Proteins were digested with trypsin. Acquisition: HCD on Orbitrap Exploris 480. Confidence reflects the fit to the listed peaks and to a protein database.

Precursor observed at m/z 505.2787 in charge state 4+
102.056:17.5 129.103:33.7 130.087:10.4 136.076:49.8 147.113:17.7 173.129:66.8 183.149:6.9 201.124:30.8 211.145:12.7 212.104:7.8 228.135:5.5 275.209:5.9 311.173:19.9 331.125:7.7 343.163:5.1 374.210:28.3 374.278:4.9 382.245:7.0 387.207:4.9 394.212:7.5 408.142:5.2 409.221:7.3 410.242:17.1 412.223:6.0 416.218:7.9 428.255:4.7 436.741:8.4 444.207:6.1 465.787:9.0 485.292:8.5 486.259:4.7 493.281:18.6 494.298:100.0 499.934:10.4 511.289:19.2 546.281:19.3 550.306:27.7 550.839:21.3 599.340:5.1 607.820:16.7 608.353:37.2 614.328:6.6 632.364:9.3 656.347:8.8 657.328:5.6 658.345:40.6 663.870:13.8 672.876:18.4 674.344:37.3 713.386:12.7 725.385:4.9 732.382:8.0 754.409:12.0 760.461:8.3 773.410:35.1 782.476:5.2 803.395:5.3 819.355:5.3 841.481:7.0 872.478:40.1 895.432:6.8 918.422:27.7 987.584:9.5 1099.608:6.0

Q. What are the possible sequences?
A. VPNVTYEDIGGLKEEVKK (confidence 98%)

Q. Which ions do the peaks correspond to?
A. 147.11 (y1 +K), 275.21 (y2 +K), 374.28 (y3 +V), 632.36 (y5 +EE), 760.46 (y6 +K), 465.79 (y8(2+) +GL), 987.58 (y9 +G), 494.30 (y9(2+)), 550.84 (y10(2+) +I), 608.35 (y11(2+) +D), 672.88 (y12(2+) +E), 754.41 (y13(2+) +Y), 311.17 (b3 +VPN), 410.24 (b4 +V), 511.29 (b5 +T), 803.40 (b7 +YE), 918.42 (b8 +D), 129.10 (y1-H2O), 130.09 (y1-NH3), 485.29 (y9-H2O(2+)), 663.87 (y12-H2O(2+)), 493.28 (b5-H2O), 656.35 (b6-H2O), 657.33 (b6-NH3), 382.25 (a4), 212.10 (int. PN), 228.14 (int. IGG), 343.16 (int. DIGG), 408.14 (int. YED), 412.22 (int. PNVT), 428.26 (int. GLKE), 486.26 (int. KEEV), 102.06 (imm. E), 136.08 (imm. Y)
Likely interfering peptide: SLTDGGIVVQHSFR (3+), giving 201.12 (b2), 409.22 (y3), 546.28 (y4), 674.34 (y5), 773.41 (y6), 872.48 (y7), 1099.61 (y10)